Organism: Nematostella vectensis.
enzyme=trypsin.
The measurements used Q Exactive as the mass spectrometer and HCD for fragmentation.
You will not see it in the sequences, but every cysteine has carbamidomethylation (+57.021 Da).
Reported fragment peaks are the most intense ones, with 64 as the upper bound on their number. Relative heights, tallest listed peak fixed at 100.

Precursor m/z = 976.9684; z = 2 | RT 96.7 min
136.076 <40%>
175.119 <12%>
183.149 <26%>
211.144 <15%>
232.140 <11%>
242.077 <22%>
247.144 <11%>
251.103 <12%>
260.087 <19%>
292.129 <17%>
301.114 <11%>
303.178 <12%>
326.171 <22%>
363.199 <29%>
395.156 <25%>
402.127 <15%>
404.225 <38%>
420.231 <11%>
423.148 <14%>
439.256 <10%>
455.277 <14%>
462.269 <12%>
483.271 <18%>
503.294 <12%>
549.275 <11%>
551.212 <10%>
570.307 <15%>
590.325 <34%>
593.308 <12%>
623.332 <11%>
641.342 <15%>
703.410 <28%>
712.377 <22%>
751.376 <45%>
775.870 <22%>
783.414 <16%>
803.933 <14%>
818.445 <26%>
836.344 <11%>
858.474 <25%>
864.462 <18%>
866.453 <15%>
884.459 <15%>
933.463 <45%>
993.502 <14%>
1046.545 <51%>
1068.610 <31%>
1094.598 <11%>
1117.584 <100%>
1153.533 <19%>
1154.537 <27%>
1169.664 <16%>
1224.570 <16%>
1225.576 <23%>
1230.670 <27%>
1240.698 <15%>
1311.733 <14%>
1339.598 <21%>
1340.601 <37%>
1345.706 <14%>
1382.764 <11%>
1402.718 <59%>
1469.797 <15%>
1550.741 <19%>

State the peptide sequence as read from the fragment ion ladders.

Since the precursor at m/z 976.9684 has charge 2+, its neutral mass is 1951.922 Da.

y-ion ladder, read starting at the C-terminus, from H2O plus a proton (19.018):
y1 175.119: +156.101 = R
y2 232.140: +57.021 = G
y3 303.178: +71.038 = A
y4 404.225: +101.047 = T
y5 503.294: +99.069 = V
y6 590.325: +87.031 = S
y7 703.410: +113.085 = L/I
y9 933.463: +230.053 = a mass that would fit D + D
y10 1046.545: +113.082 = L/I
y11 1117.584: +71.039 = A
y12 1230.670: +113.086 = L/I
y13 1345.706: +115.036 = D
y14 1402.718: +57.012 = G
How far from the last y ion to MH+? 550.21 = a stretch of undetermined residues

Reading from the N-terminal end, the b series starts at a proton (1.007):
b 260.087: +259.080 = possibly C(+57.02) + V, or M + Q (order not shown)
b 423.148: +163.061 = Y
b 551.212: +128.064 = Q
b 836.344: +285.132 = possibly E + R, or V + W (order not shown)

Together the steps give [gap 259.080]YQGDLAL[gap 230.053]LSVTAGR, with each open stretch written as its mass. L = Leu or Ile.

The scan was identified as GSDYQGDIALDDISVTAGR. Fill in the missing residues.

- GSD: calculated 259.080, observed 259.080
- DD: calculated 230.054, observed 230.053
The whole peptide comes to 1951.912 Da, against 1951.922 measured.

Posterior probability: 0.99
Ions assigned: 1117.584 y11 | 1402.718 y14 | 1046.545 y10 | 933.463 y9 | 136.076 imm Y | 404.225 y4 | 590.325 y6 | 703.410 y7 | 1230.670 y12 | 395.156 a4 | 242.077 b3-18 | 260.087 b3 | 292.129 int(YQ) | 1345.706 y13 | 423.148 b4 | 175.119 y1 | 303.178 y3 | 503.294 y5 | 836.344 b8 | 301.114 int(QGD) | 232.140 y2 | 551.212 b5